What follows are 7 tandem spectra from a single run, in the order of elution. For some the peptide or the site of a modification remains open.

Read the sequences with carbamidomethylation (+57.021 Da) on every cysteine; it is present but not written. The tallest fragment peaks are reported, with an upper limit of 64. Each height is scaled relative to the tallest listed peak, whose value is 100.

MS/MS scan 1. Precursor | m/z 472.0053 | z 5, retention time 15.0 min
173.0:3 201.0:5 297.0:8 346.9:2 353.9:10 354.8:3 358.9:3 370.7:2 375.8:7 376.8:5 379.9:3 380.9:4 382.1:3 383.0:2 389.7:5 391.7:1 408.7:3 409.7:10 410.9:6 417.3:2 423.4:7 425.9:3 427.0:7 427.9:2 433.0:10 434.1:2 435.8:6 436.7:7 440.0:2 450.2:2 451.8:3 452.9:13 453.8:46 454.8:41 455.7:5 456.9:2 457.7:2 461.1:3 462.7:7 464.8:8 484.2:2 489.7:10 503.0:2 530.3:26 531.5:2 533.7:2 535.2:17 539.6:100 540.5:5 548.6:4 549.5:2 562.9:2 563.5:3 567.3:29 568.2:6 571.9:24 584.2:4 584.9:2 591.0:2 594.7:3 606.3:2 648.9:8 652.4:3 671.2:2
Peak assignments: 530.3: y9++ | 433.0: b11+++
Candidates, best first:
1) AEAEHDRDQDEPNKEEDAEK isolated at M+1 99%
Formula: C93H143N29O43; Monoisotopic mass: 2353.9895 Da; Share of listed intensity explained: 7%; Backbone bonds with an ion: 1 of 19; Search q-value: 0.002

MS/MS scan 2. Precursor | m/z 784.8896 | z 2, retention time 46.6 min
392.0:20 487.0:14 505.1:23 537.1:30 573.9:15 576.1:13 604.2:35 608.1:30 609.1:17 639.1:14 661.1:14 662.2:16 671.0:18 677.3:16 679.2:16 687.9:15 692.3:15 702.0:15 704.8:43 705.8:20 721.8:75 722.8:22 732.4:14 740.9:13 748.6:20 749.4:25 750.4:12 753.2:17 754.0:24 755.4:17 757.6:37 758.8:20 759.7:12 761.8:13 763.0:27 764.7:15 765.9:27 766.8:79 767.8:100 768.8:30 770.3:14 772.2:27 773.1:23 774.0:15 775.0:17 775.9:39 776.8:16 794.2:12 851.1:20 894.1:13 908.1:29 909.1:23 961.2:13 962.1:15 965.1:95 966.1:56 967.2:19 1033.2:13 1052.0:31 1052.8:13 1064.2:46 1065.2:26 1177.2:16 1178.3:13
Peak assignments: 537.1: y5+ | 608.1: y6+ | 679.2: y7+ | 794.2: y8+ | 851.1: y9+ | 908.1: y10+ | 965.1: y11+ | 1064.2: y12+ | 1177.2: y13+ | 392.0: b3+ | 505.1: b4+ | 604.2: b5+ | 661.1: b6+ | 961.2: b10+ | 487.0: b4-H2O+ | 576.1: a5+ | 775.9: p-H2O++ | 966.1: y11+ isotope | 1065.2: y12+ isotope | 1178.3: y13+ isotope
Candidates, best first:
1) EYVIVGGGN[Deamidated]AAGYAAR 98%
Formula: C69H105N19O23; Monoisotopic mass: 1567.7631 Da; Share of listed intensity explained: 35%; Backbone bonds with an ion: 9 of 15; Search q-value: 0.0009

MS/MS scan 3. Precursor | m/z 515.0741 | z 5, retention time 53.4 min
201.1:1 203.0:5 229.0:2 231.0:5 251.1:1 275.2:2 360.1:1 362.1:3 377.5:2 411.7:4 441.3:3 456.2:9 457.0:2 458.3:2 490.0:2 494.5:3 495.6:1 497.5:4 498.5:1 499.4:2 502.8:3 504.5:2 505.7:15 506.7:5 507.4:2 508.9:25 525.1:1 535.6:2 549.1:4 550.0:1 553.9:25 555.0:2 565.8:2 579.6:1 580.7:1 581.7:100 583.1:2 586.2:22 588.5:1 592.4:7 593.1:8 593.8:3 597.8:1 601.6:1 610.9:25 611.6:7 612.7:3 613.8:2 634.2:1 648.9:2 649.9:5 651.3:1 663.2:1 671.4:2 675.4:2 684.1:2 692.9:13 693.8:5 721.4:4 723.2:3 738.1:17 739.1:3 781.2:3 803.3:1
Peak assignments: none made
Candidates, best first: no confident match

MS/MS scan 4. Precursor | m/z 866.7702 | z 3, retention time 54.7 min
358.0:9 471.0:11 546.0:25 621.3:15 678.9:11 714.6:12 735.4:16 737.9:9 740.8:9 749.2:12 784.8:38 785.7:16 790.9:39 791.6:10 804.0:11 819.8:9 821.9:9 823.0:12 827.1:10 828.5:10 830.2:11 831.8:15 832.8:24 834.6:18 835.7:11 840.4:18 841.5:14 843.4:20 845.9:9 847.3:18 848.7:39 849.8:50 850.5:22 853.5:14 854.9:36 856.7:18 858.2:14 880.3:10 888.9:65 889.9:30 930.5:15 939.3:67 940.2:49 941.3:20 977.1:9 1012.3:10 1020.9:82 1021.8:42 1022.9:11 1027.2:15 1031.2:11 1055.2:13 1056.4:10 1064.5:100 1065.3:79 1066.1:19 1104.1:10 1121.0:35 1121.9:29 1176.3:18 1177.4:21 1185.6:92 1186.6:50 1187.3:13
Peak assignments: 621.3: y11++ | 678.9: y12++ | 735.4: y13++ | 888.9: y16++ | 939.3: y17++ | 1020.9: y18++ | 1064.5: y19++ | 1121.0: y20++ | 1185.6: y21++ | 790.9: y21+++ | 358.0: b3+ | 1027.2: b18++ | 853.5: y8-H2O+ | 791.6: b14-H2O++
Candidates, best first:
1) VEELSYTGSYLDIEKPIN[Deamidated]AGDRK 85%
Formula: C114H180N28O41; Monoisotopic mass: 2597.2861 Da; Share of listed intensity explained: 36%; Backbone bonds with an ion: 10 of 22; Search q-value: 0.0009

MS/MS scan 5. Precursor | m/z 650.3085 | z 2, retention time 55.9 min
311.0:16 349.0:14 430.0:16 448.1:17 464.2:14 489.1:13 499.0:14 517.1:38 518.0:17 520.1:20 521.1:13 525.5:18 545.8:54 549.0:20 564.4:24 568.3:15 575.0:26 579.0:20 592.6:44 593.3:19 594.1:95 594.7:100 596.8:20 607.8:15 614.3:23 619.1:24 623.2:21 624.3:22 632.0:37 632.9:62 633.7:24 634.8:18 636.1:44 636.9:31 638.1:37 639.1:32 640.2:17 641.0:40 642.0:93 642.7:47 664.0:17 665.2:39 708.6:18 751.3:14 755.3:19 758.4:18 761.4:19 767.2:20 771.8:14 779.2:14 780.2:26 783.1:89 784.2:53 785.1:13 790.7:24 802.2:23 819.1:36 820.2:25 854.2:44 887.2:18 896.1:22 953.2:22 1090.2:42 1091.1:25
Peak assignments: 349.0: y3+ | 549.0: y5+ | 636.1: y6+ | 783.1: y7+ | 896.1: y8+ | 953.2: y9+ | 592.6: y12++ | 517.1: b6+ | 664.0: b7+ | 751.3: b8+ | 619.1: y6-NH3+ | 499.0: b6-H2O+ | 641.0: p-H2O++ | 518.0: b6+ isotope | 784.2: y7+ isotope
Candidates, best first:
1) N[Deamidated]GSSGIFSSLDSK 95%
Formula: C54H86N14O23; Monoisotopic mass: 1298.5990 Da; Share of listed intensity explained: 25%; Backbone bonds with an ion: 7 of 12; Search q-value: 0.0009

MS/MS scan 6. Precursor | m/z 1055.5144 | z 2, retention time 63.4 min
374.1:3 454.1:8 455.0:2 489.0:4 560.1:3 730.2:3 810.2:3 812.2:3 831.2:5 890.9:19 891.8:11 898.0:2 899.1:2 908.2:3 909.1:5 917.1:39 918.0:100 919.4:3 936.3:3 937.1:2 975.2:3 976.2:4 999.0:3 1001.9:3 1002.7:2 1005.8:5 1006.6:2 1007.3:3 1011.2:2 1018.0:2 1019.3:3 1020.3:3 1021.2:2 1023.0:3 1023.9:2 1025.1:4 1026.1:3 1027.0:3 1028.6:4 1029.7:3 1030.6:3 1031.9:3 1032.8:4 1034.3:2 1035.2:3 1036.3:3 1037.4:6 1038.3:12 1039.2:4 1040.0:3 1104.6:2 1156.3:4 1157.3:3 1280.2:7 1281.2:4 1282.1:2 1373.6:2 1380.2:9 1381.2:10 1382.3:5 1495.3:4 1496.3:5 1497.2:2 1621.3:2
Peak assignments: 489.0: y4+ | 560.1: y5+ | 936.3: y8+ | 1380.2: y12+ | 1495.3: y13+ | 812.2: y14++ | 917.1: y16++ | 730.2: b6+ | 1034.3: y9-NH3+ | 810.2: b7-NH3+ | 1156.3: b10-H2O+ | 1496.3: y13+ isotope
Candidates, best first:
1) LYPIQDPTMDQTFAN[Deamidated]NLK 55%
2) LYPIQDPTMDQTFANN[Deamidated]LK 40%
The peaks do not settle the modification site.

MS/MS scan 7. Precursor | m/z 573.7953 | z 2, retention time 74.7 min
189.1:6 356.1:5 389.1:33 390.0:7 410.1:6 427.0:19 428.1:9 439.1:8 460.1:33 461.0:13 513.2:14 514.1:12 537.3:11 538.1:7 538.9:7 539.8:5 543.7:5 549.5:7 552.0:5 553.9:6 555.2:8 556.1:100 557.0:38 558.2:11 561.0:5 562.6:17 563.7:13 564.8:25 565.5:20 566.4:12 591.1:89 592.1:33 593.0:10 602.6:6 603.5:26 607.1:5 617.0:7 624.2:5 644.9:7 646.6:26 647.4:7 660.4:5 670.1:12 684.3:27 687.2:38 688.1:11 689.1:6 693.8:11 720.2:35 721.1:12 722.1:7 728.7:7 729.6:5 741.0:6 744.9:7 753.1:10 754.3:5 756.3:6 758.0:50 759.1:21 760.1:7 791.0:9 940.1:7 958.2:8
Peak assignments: 189.1: y2+ | 389.1: y4+ | 460.1: y5+ | 591.1: y6+ | 720.2: y7+ | 356.1: b4+ | 427.0: b5+ | 556.1: b6+ | 687.2: b7+ | 758.0: b8+ | 958.2: b10+ | 410.1: b5-NH3+ | 538.1: b6-H2O+ | 670.1: b7-NH3+ | 564.8: p-H2O++ | 390.0: y4+ isotope | 461.0: y5+ isotope | 557.0: b6+ isotope | 592.1: y6+ isotope | 688.1: b7+ isotope | 721.1: y7+ isotope | 759.1: b8+ isotope
Candidates, best first:
1) GANLAEMASIGL 99%
Formula: C48H83N13O17S; Monoisotopic mass: 1145.5751 Da; Share of listed intensity explained: 60%; Backbone bonds with an ion: 6 of 11; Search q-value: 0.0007

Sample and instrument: The sample was digested using trypsin. Spectra were acquired by CID fragmentation. Fragment tolerance: 0.5 m/z.